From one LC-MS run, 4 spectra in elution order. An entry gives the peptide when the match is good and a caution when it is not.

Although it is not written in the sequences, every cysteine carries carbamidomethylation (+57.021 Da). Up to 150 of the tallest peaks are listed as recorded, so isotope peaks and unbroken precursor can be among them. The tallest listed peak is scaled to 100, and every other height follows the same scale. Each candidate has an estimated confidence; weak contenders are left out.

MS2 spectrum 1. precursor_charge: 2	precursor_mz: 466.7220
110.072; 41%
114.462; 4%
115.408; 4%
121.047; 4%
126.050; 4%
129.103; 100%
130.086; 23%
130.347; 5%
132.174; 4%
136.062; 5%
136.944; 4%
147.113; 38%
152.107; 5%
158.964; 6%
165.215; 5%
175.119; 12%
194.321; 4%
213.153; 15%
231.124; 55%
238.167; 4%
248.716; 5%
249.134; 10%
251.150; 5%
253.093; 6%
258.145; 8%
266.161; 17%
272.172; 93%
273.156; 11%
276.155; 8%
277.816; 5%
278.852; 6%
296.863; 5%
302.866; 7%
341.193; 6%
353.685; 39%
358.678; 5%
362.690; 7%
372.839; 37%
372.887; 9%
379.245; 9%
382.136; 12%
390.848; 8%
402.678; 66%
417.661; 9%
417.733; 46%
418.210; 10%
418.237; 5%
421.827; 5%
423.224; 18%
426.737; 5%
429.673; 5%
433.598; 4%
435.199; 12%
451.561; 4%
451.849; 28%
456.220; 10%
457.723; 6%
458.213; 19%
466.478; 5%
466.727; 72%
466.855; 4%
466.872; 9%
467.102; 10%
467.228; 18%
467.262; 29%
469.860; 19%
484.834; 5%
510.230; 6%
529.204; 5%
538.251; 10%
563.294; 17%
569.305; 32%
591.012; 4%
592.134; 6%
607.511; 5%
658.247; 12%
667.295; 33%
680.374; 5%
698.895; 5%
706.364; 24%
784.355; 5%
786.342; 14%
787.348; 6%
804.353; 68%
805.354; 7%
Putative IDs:
  KHLDS(+79.97)PR, 99%
Modified residues: phosphorylation on S5
Monoisotopic mass: 931.4277 Da
Backbone bonds with an ion: 5 of 6
Organism: Homo sapiens
Annotated peaks:
175.12,y1
272.17,y2
402.68,y6++
266.16,b2
379.25,b3
341.19,y3-H3PO4
456.22,y4-H3PO4
569.31,y5-H3PO4
706.36,y6-H3PO4
353.69,y6-H3PO4++
249.13,b2-NH3
563.29,b5-H3PO4
238.17,a2
417.73,parent-H3PO4++
457.72,parent-H2O++
458.21,parent-NH3++
251.15,internal HL
110.07,imm(H)
418.24,parent-H3PO4++ M+1

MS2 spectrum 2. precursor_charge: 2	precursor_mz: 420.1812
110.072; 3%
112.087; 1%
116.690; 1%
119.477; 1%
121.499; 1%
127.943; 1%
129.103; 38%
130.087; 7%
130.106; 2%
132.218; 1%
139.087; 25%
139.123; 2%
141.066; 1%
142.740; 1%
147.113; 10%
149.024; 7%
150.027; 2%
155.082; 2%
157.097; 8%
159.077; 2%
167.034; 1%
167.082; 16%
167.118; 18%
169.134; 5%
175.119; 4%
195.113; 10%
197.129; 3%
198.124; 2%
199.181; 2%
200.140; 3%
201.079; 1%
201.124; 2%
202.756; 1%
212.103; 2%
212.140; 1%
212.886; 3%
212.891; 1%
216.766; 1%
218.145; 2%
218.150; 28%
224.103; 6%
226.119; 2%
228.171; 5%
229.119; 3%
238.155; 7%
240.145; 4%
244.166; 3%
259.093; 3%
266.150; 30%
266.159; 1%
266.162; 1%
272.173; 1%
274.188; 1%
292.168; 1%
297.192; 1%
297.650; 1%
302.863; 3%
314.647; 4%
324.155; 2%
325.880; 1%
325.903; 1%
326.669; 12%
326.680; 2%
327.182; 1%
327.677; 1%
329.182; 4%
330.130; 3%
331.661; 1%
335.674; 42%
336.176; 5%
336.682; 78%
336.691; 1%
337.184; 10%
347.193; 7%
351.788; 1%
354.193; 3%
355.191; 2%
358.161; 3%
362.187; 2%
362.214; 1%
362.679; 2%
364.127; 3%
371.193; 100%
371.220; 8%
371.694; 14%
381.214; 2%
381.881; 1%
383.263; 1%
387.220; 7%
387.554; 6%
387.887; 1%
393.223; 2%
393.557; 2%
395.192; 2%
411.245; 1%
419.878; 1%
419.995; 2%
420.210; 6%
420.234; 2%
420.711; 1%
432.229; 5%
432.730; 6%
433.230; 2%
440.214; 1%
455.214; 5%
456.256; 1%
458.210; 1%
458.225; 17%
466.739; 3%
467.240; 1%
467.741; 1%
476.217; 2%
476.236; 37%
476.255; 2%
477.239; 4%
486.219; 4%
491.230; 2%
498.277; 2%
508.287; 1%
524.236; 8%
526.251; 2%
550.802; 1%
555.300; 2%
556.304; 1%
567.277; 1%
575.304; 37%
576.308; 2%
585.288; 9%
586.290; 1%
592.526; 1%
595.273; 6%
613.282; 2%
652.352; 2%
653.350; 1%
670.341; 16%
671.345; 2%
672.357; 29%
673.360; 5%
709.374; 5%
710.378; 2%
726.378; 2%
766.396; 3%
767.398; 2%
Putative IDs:
  S(+79.97)PVEEAK, 99%
Modified residues: phosphorylation on S1
Monoisotopic mass: 838.3474 Da
Backbone bonds with an ion: 6 of 6
Organism: Homo sapiens
Annotated peaks:
147.11,y1
218.15,y2
347.19,y3
476.24,y4
575.30,y5
672.36,y6
336.68,y6++
364.13,b3
129.10,y1-H2O
130.09,y1-NH3
200.14,y2-H2O
201.12,y2-NH3
329.18,y3-H2O
458.23,y4-H2O
327.68,y6-H2O++
167.08,b2-H3PO4
266.15,b3-H3PO4
395.19,b4-H3PO4
524.24,b5-H3PO4
595.27,b6-H3PO4
371.19,parent-H3PO4++
169.13,internal PV-CO
197.13,internal PV
229.12,internal VE
259.09,internal EE
330.13,internal EEA
358.16,internal VEE
455.21,internal PVEE
526.25,internal PVEEA
130.11,y1-H2O M+1
337.18,y6++ M+1
371.69,parent-H3PO4++ M+1
477.24,y4 M+1
576.31,y5 M+1
673.36,y6 M+1

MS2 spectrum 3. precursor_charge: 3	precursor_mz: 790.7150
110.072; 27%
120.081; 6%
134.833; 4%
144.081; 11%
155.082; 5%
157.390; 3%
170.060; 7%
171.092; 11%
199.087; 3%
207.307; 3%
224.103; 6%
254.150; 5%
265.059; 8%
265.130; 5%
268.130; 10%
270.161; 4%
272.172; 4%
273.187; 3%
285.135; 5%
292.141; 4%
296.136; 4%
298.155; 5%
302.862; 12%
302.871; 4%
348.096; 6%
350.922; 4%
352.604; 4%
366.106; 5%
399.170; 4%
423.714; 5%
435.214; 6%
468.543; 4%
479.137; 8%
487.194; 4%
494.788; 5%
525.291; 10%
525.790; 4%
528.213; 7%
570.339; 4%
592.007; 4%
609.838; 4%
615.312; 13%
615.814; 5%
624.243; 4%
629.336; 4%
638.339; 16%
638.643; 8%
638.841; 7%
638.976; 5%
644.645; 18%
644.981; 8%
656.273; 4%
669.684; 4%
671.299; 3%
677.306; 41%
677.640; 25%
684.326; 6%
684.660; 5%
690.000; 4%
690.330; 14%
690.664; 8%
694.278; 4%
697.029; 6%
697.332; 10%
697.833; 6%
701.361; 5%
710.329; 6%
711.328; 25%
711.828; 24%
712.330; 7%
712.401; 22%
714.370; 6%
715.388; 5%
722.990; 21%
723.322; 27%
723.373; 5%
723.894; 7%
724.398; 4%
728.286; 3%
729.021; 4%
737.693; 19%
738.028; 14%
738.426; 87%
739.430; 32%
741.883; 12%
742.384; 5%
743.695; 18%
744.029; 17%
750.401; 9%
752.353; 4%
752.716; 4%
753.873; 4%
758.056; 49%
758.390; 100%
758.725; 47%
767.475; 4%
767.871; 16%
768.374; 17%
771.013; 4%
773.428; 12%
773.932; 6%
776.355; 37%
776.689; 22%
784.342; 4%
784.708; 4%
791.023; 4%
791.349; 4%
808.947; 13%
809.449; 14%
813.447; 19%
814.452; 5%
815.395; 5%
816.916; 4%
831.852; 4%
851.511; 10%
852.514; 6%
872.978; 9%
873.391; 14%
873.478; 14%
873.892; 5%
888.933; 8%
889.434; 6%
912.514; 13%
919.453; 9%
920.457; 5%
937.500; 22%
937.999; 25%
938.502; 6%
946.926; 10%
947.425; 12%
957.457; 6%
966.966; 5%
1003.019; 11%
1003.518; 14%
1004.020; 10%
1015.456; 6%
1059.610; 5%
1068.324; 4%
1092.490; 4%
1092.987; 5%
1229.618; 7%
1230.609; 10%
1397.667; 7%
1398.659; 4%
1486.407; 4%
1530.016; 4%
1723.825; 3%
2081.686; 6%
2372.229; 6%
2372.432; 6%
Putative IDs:
  S(+79.97)PTMEQAVQTASAHLPAPAAVGR, 99%
Modified residues: phosphorylation on S1
Monoisotopic mass: 2369.1199 Da
Backbone bonds with an ion: 12 of 22
Organism: Homo sapiens
Annotated peaks:
570.34,y6
738.43,y8
851.51,y9
494.79,y10++
1059.61,y11
723.89,y15++
773.43,y16++
808.95,y17++
872.98,y18++
937.50,y19++
1003.02,y20++
265.06,b2
366.11,b3
715.39,y15-NH3++
268.13,b3-H3PO4
348.10,b3-H2O
399.17,b4-H3PO4
479.14,b4-H2O
528.21,b5-H3PO4
656.27,b6-H3PO4
711.33,b14-H3PO4++
767.87,b15-H3PO4++
758.06,parent-H3PO4+++
784.71,parent-H2O+++
296.14,internal SAH
110.07,imm(H)
711.83,b14-H3PO4++ M+1
712.33,b14-H3PO4++ M+2
724.40,y15++ M+1
739.43,y8 M+1
758.39,parent-H3PO4+++ M+1
758.73,parent-H3PO4+++ M+2
768.37,b15-H3PO4++ M+1
773.93,y16++ M+1
809.45,y17++ M+1
852.51,y9 M+1
873.48,y18++ M+1
938.00,y19++ M+1
938.50,y19++ M+2
1003.52,y20++ M+1
1004.02,y20++ M+2

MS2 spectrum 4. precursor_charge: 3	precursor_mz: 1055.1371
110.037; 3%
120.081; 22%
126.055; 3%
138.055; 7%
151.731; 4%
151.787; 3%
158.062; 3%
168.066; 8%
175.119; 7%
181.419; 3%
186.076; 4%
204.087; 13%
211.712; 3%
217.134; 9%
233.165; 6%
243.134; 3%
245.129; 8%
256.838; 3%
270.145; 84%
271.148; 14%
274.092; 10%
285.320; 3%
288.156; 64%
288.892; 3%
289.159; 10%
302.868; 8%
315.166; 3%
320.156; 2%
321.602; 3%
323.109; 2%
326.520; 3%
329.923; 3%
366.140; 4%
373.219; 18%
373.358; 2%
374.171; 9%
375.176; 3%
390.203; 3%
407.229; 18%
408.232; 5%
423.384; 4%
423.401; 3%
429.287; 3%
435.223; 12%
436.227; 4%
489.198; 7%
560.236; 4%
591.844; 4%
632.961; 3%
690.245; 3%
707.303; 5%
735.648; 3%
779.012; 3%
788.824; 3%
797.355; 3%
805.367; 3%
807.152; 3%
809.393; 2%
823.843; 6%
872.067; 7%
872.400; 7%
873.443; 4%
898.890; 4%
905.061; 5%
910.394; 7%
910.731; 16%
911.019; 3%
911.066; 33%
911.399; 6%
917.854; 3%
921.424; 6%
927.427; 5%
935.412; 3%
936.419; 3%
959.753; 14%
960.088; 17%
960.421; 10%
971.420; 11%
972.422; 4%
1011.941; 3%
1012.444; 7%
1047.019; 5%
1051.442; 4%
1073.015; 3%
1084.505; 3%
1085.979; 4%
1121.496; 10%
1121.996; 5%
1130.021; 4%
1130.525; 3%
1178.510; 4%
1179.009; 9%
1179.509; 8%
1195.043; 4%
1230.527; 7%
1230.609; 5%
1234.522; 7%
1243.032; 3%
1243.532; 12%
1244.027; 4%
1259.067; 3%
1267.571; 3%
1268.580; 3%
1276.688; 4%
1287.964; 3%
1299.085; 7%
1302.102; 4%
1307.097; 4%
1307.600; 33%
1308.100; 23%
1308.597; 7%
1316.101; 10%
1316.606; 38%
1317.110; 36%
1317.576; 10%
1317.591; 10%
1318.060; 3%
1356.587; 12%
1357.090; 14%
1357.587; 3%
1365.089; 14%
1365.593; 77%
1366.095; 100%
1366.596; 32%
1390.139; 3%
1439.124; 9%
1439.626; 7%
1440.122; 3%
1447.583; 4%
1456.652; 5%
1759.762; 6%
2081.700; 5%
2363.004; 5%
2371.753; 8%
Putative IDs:
  SSLFPFEDAFLDDSHGDQALSSGLSS(+79.97)PTR, 60%
  SSLFPFEDAFLDDSHGDQALSSGLS(+79.97)SPTR, 25%
The site of the modification is ambiguous.
Organism: Homo sapiens
Annotated peaks (top candidate):
175.12,y1
373.22,y3
797.36,y7
971.42,y9
1084.51,y10
1011.94,y19++
1178.51,y22++
1243.03,y23++
1365.09,y25++
288.16,b3
435.22,b4
873.44,y9-H3PO4
1234.52,y23-NH3++
1267.57,y24-H3PO4++
1316.10,y25-H3PO4++
1356.59,y25-NH3++
270.15,b3-H2O
407.23,a4
374.17,internal PFE
489.20,internal PFED
560.24,internal PFEDA
707.30,internal PFEDAF
120.08,imm(F)
271.15,b3-H2O M+1
289.16,b3 M+1
375.18,internal PFE M+1
408.23,a4 M+1
436.23,b4 M+1
972.42,y9 M+1
1012.44,y19++ M+1
1179.01,y22++ M+1
1179.51,y22++ M+2
1357.09,y25-NH3++ M+1
1357.59,y25-NH3++ M+2

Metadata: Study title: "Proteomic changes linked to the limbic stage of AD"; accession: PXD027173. The analysed material came from Homo sapiens. Sample details: material: brain tissue, entorhinal cortex; clinical group: Alzheimer's disease (Braak stage III-IV); extract: Fe(III)-IMAC phosphopeptide enrichment. Peptides were produced with trypsin as the protease. Fragment spectra were generated by HCD and measured on Q Exactive HF.